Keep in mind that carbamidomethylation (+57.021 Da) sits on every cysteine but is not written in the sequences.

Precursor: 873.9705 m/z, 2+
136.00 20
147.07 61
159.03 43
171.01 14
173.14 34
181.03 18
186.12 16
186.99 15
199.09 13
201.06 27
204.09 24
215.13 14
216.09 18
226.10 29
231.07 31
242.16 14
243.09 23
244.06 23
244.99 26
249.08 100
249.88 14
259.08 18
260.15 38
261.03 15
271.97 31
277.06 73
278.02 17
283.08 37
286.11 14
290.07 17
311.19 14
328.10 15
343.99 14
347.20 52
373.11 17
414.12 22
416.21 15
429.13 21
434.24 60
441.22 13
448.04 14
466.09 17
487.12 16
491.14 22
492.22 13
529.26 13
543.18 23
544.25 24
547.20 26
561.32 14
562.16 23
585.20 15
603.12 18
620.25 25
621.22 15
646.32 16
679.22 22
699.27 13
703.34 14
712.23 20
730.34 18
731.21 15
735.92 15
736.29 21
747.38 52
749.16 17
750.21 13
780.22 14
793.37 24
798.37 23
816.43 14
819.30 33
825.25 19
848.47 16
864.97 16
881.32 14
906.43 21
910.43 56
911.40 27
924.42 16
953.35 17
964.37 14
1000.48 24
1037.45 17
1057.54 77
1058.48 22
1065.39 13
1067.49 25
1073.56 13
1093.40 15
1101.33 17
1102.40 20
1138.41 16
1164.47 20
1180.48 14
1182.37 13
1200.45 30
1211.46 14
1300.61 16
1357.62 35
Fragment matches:
- y1, 147.07
- y2, 260.15
- y3, 347.20
- y4, 434.24
- y5, 547.20
- y6, 646.32
- y7, 747.38
- y8, 910.43
- y9, 1057.54
- y11, 1300.61
- y12, 1357.62
- b2, 277.06
- b5, 562.16
- b8, 1000.48
- b10, 1200.45
- y2-H2O, 242.16
- y2-NH3, 243.09
- y4-H2O, 416.21
- y7-NH3, 730.34
- b2-H2O, 259.08
- b4-H2O, 429.13
- b5-H2O, 544.25
- b7-H2O, 819.30
- a2, 249.08
- y5-H2O or y9++, 529.26
- prec-H2O++, 864.97
- Y immonium, 136.00
- y8 isotope, 911.40
- y9 isotope, 1058.48
Proposed sequence: EFLGDKFYTVISSLK
How sure: confident
PTMs: none | Elemental formula: C83H127N17O24 | Precursor mass error: +1.4 ppm | Share of listed intensity explained: 43% | Residues whose order the peaks leave open: E1-F2

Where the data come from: Cleaved with trypsin. The peptide ions were fragmented by HCD. Fragments were measured at unit resolution, so match them within 0.5 m/z.